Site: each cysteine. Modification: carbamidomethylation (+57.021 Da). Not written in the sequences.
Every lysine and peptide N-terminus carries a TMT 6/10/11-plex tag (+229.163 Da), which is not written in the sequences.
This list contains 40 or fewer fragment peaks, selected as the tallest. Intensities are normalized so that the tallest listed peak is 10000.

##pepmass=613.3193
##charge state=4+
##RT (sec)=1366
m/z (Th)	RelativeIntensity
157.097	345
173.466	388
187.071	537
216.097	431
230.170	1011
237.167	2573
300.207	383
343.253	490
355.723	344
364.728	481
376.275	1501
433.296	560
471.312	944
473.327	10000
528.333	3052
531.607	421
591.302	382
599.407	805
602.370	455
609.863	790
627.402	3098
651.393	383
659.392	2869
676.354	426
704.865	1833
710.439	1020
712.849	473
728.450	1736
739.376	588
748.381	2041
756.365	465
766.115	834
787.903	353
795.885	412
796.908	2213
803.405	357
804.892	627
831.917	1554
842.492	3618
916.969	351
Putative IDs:
1. LQGVTNPSGGLSDGAGLGEPK with a calcium ion in place of two protons (+37.947 Da); the site is not settled (prob. 90%)
From protein: Glucoamylase (CTHT_0002240, G0RZA2)
Protein positions: 155-175
Observed mass: 2449.248 Da
Fragment assignments:
157.10: int(GV)
187.07: int(GE)
216.10: int(TN)
230.17: whole tag
237.17: y2++
343.25: b1+
376.28: y1+
471.31: b2+
473.33: y2+
528.33: b3+
599.41: a4+
602.37: y3+
627.40: b4+
659.39: y4+
710.44: b5-H2O+
712.85: y13++
728.45: b5+
756.37: y14++
795.89: y15-H2O++
804.89: y15++
842.49: b6+

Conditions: Organism of origin: Thermochaetoides thermophila. Conditions of this sample: strain: CGMCC 3.17990; material: mycelium; medium: CCM medium; time: 3 days growth; temperature: 30, 50 and 55 °C mixed in one TMT set; fraction: 2. The proteins had been digested by trypsin. Fragmentation was carried out by HCD, with Q Exactive Plus as the instrument.